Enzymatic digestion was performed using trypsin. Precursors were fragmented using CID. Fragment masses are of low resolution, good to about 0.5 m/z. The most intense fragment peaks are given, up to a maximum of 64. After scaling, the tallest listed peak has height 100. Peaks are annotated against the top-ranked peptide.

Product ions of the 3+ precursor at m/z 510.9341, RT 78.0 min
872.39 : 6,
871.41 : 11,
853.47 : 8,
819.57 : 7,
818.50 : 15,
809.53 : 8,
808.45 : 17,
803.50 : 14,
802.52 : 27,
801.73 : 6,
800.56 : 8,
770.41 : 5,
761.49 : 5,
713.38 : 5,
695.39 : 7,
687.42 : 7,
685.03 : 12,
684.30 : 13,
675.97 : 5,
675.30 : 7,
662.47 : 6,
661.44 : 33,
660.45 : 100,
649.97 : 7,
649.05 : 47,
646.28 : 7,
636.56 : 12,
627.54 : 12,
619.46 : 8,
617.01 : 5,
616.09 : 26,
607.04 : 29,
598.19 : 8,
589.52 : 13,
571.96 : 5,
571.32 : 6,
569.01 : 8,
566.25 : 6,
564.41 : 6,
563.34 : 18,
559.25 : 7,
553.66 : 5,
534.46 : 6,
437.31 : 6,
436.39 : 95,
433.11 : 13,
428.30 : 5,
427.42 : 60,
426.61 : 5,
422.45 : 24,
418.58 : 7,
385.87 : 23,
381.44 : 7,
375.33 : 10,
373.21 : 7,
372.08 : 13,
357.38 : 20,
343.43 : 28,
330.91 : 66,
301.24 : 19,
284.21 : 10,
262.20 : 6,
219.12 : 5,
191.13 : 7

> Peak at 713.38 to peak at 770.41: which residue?
Gap of 57.03 observed, consistent with residue mass 57.02 for glycine (G).

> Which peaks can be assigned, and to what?
b2 301.24; y6 2+ 330.91; b6 2+ 357.38; b7 2+ 385.87; b8-H2O 2+ 427.42; b8 2+ 436.39; b10 2+ 534.46; y5 563.34; y5 13C 564.41; b5 566.25; y12-H2O 2+ 607.04; y12 2+ 616.09; b12-H2O 2+ 627.54; b12 2+ 636.56; y6 660.45; y6 13C 661.44; b6-H2O 695.39; b6 713.38; y7 761.49; b7 770.41; y8 818.50; y8 13C 819.57; b8 871.41; b8 13C 872.39

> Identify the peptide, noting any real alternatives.
YHAHGFGTPVGFLK [near certain, 99%]

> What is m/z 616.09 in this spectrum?
m/z 616.09: y12 2+, the last 12 residues (AHGFGTPVGFLK), charge 2+.

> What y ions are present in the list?
y5, y6, y7, y8 and y12.

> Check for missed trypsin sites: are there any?
Missed cleavages: none.